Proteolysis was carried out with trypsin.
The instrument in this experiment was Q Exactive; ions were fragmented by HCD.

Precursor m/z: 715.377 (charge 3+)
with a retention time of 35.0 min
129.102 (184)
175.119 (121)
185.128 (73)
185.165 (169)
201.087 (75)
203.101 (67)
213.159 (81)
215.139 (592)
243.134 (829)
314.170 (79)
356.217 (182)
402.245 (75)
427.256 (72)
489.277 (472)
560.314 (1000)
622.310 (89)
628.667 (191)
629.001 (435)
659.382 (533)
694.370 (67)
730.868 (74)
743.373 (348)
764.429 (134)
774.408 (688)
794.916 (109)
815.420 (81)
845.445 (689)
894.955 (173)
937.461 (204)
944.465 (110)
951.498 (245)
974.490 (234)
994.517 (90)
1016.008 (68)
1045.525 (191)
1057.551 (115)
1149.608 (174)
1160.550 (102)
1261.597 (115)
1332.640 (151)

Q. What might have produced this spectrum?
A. LELAEKKATDAEADVASLNR - 0.99

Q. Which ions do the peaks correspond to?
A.
  175.119 y1
  185.128 internal LA
  201.087 internal AE
  215.139 a2
  243.134 b2
  314.170 internal ELA
  356.217 b3
  402.245 y3
  427.256 b4
  489.277 y4
  560.314 y5
  659.382 y6
  730.868 y14^2
  743.373 b14^2
  774.408 y7
  794.916 y15^2
  845.445 y8
  894.955 y17^2
  951.498 y18^2
  974.490 y9
  1045.525 y10
  1160.550 y11
  1261.597 y12
  1332.640 y13

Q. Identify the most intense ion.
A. m/z 560.314: y5, the last 5 residues (ASLNR), charge 1+.

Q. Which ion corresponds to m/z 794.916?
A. The m/z 794.916 peak is y15^2, meaning the last 15 residues (KKATDAEADVASLNR), charge 2+.

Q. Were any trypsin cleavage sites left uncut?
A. 2, on the C-terminal side of K6 and K7.